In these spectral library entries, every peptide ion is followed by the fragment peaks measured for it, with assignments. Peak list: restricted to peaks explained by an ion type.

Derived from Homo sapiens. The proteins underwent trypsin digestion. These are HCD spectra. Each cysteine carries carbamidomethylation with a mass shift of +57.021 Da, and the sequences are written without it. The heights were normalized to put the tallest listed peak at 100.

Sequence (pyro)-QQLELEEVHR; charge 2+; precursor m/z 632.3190
175.119 35 y1
201.123 4 internal-EV-28
212.103 9 a2
215.139 26 internal-LE-28
225.123 4 internal-LE-18
229.118 9 internal-EV
240.098 44 b2
243.134 40 internal-LE
312.179 28 y2
325.186 19 a3
353.181 60 b3
372.177 3 internal-ELE
391.710 8 y6^2
411.246 22 y3
447.225 9 y7-18^2
465.196 7 b4-17
482.224 35 b4
512.774 12 y8^2
540.288 43 y4
595.307 8 b5
623.314 3 precursor-18^2
623.807 9 precursor-17^2
669.330 97 y5
724.355 8 b6
764.407 20 y6-18
765.390 9 y6-17
782.414 100 y6
893.441 18 y7-18
911.457 56 y7
1024.546 20 y8
Est. probability: 0.99

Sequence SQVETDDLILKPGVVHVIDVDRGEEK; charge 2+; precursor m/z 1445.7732
129.102 6 y1-18
216.097 17 b2
229.118 3 internal-VE
242.186 4 internal-LK
315.166 10 b3
332.107 3 internal-TDD
342.202 5 internal-DLI
426.198 3 b4-18
427.181 3 b4-17
444.207 8 b4
445.191 6 y4-17
457.229 3 internal-DDLI
461.149 5 internal-ETDD
527.242 3 b5-18
545.255 5 b5
601.294 3 y5-17
618.319 23 y5
642.268 3 b6-18
660.279 5 b6
733.340 5 y6
757.296 7 b7-18
775.309 16 b7
814.396 3 y7-18
824.930 3 y15^2
825.430 4 y15^2+i
832.414 26 y7
860.392 5 a8
870.382 10 b8-18
871.369 3 b8-17
888.393 16 b8
945.513 3 y17^2
947.435 5 y8
983.464 6 b9-18
1001.478 12 b9
1058.607 9 y19^2
1060.526 8 y9
1096.545 3 b10-18
1116.120 8 y20^2
1159.583 4 y10
1215.642 4 y22-17^2
1224.641 4 b11-18
1296.648 11 y11
1329.694 3 y24-17^2
1372.692 3 b25^2
1378.708 2 b13-18
1395.717 7 y12
1436.754 9 precursor-18^2
1437.257 20 precursor-17^2
1630.855 6 y15-18
1648.861 100 y15
1776.955 21 y16
1872.987 2 y17-17
1890.042 18 y17
1927.072 2 b18-17
Est. probability: 0.90